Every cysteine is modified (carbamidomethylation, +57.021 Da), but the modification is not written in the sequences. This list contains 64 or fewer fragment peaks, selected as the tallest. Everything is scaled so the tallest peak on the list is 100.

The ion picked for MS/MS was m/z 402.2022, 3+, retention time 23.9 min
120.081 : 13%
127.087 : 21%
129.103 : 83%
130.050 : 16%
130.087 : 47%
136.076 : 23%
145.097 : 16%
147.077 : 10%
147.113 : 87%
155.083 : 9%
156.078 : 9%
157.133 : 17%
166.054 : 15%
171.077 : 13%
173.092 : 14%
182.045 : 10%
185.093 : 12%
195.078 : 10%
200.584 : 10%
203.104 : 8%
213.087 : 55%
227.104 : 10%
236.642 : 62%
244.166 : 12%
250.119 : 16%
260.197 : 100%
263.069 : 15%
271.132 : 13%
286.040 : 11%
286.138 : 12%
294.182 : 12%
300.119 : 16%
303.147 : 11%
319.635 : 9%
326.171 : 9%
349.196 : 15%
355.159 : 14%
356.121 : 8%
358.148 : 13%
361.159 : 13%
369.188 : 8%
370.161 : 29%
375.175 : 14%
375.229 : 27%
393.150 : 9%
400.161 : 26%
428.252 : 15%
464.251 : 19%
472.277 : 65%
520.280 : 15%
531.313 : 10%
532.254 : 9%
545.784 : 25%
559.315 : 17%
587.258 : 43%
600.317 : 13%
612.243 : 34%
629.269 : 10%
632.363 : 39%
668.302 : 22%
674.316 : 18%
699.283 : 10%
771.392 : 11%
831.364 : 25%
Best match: NYRPDSPDLK (99%)
Mods: none
Elemental formula: C52H81N15O18
Calculated monoisotopic mass: 1203.5884 Da
Mass error: -3.0 ppm
Matched intensity: 46%
Bonds covered: 8 of 9
From protein: Extracellular metalloproteinase NpI (NpI, Q2U1G7)
Residues: 310-319
Taxon: Aspergillus oryzae
Residues whose order the peaks leave open: P4-D5
Fragment ions: 129.103 (y(1)-H2O) | 130.087 (y(1)-NH3) | 136.076 (imm. Y) | 147.113 (y(1)) | 236.642 (y(4)++) | 250.119 (a(2)) | 260.197 (y(2)) | 300.119 (internal PDS) | 326.171 (internal PDL) | 369.188 (internal RPD) | 375.229 (y(3)) | 464.251 (y(8)++) | 472.277 (y(4)) | 532.254 (internal YRPD) | 545.784 (y(9)++) | 559.315 (y(5)) | 629.269 (b(5)-NH3) | 771.392 (y(7))

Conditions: The study covers Lathyrus oleraceus and Aspergillus oryzae RIB40. Aqueous extracts of colonized peas; SDC lysis, TCEP/CAA reduction-alkylation, Lys-C/trypsin digestion, C18 cleanup; nanoLC C18 85 min gradient, Orbitrap Exploris 480 DDA HCD, technical triplicates. Sample conditions: material: aqueous extract of colonized pea; time: 7 days; medium: whole yellow pea (solid-state fermentation). Digested with trypsin. Spectra were acquired on Orbitrap Exploris 480.